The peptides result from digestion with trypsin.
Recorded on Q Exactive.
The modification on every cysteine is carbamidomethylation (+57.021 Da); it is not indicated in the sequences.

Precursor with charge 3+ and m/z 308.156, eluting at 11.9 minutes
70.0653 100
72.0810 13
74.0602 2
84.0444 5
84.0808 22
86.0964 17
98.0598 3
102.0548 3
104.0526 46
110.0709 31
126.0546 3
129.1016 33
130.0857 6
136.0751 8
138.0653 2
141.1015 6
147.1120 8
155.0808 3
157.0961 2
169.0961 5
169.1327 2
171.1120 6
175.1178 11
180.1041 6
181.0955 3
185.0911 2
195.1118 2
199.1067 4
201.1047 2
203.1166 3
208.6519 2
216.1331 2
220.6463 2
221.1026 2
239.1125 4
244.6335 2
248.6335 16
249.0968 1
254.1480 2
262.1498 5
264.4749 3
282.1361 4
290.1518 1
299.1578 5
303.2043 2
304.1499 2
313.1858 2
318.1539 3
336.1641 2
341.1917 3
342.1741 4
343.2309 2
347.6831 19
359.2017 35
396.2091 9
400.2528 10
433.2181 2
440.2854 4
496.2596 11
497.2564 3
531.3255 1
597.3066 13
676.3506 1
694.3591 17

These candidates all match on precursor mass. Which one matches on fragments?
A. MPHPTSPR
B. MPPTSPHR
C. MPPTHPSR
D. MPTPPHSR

MPPTHPSR, choice C. Matched b and y ions stand at 6 for A, 8 for B, 11 for C and 7 for D.

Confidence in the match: confident, 99%
Peak labels:
- 70.0653: imm. P
- 74.0602: imm. T
- 104.0526: imm. M
- 110.0709: imm. H
- 157.0961: int PS-28
- 171.1120: int PT-28
- 175.1178: y1
- 180.1041: y3^2+
- 181.0955: int PT-18
- 185.0911: int PS
- 195.1118: int PP
- 199.1067: int PT
- 201.1047: a2
- 221.1026: int TH-18
- 239.1125: int TH
- 248.6335: y4^2+
- 262.1498: y2
- 264.4749: y7^3+
- 290.1518: y5-18^2+
- 299.1578: y5^2+
- 318.1539: int PTH-18
- 336.1641: int PTH
- 341.1917: y3-18
- 342.1741: y3-17
- 347.6831: y6^2+
- 359.2017: y3
- 396.2091: y7^2+
- 433.2181: int PPTH
- 496.2596: y4
- 597.3066: y5
- 676.3506: y6-18
- 694.3591: y6